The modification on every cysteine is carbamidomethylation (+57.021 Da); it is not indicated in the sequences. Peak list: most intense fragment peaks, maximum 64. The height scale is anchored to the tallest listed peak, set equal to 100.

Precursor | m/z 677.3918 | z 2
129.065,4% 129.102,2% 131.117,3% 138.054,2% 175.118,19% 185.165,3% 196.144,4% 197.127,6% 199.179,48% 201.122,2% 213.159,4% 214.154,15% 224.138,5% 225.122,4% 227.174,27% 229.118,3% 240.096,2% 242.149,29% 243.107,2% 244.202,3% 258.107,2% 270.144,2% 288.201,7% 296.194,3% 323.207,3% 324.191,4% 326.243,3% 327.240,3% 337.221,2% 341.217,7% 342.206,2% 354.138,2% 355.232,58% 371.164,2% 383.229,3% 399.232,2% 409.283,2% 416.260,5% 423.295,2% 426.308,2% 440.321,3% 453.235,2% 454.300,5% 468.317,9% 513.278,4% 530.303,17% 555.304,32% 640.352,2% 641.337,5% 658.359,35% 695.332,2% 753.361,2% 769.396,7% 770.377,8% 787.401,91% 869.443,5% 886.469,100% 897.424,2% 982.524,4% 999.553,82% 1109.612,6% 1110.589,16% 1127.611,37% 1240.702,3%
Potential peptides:
1. LLQLVEQNQIR, probability 0.99
Mods: none; Calculated mass: 1352.7776 Da; Explained intensity: 90%; Bond coverage: 10 of 10
Interpreted peaks:
886.469 y7
787.401 y6
999.553 y8
355.232 b3
199.179 a2
1127.611 y9
658.359 y5
555.304 y9-H2O 2+
242.149 internal-LQ
227.174 b2
175.118 y1
530.303 y4
1110.589 y9-NH3
214.154 internal-LQ-CO
468.317 b4
770.377 y6-NH3
769.396 y6-H2O
341.217 internal-QLV
288.201 y2
416.260 y3
454.300 internal-LQLV
869.443 y7-NH3
641.337 y5-NH3
213.159 internal-LV
513.278 y4-NH3
982.524 y8-NH3
229.118 internal-VE
327.240 a3
440.321 a4
185.165 internal-LV-CO
1240.702 y10
258.107 internal-EQ
240.096 internal-EQ-H2O
371.164 internal-QNQ
399.232 y3-NH3
243.107 internal-QN
337.221 b3-H2O
201.122 internal-VE-CO

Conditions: Cleavage enzyme: trypsin. Spectra were recorded on Orbitrap Exploris 480 using HCD fragmentation.